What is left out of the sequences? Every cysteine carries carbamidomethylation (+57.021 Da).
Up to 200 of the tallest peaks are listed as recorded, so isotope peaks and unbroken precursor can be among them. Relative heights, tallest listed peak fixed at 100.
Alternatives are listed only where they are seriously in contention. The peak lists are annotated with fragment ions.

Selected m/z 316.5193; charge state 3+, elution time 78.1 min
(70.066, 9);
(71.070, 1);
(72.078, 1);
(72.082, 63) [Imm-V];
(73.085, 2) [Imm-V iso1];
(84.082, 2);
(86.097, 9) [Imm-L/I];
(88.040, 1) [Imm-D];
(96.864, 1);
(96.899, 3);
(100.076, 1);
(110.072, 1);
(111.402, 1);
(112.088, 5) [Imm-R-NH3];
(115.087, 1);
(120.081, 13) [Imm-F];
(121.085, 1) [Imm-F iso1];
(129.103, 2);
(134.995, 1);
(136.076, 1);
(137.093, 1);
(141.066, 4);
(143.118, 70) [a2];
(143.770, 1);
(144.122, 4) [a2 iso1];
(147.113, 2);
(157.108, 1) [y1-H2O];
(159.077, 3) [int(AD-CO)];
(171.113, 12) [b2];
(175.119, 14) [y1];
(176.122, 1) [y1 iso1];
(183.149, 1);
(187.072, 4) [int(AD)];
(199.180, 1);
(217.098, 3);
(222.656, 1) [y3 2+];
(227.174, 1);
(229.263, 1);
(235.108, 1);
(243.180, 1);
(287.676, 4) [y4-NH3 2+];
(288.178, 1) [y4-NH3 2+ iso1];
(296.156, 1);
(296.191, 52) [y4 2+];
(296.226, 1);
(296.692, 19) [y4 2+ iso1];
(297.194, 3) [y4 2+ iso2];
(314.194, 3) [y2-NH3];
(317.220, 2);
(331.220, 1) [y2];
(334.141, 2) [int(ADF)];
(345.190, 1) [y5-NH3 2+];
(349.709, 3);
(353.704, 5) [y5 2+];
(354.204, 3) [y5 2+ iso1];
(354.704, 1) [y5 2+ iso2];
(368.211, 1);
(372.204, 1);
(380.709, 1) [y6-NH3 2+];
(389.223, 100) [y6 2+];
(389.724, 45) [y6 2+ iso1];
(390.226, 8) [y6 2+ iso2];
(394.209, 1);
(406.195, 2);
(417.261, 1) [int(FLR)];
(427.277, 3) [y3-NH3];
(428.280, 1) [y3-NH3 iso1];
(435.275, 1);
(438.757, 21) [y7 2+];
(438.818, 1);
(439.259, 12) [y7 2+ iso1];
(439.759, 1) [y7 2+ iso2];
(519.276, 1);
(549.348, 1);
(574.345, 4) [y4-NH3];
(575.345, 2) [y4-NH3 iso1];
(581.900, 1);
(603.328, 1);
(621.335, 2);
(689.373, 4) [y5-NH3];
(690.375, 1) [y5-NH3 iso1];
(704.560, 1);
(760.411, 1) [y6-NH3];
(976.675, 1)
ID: AVADFLRR
Match confidence: secure, 99%
Formula: C42H70N14O11
Error: +1.3 ppm
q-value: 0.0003
From protein: Carboxypeptidase B2 (Cpb2, Q9JHH6)
Organism: Mus musculus

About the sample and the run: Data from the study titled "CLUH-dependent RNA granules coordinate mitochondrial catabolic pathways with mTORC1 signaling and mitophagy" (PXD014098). Species: Mus musculus. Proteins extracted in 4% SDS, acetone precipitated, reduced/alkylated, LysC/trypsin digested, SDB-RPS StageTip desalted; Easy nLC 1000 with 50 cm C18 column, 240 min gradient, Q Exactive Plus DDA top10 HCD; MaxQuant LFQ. Conditions of this sample: material: primary hepatocytes; genotype: liver-specific Cluh knockout. Protease for the digest: trypsin. For these spectra the fragmentation method was HCD.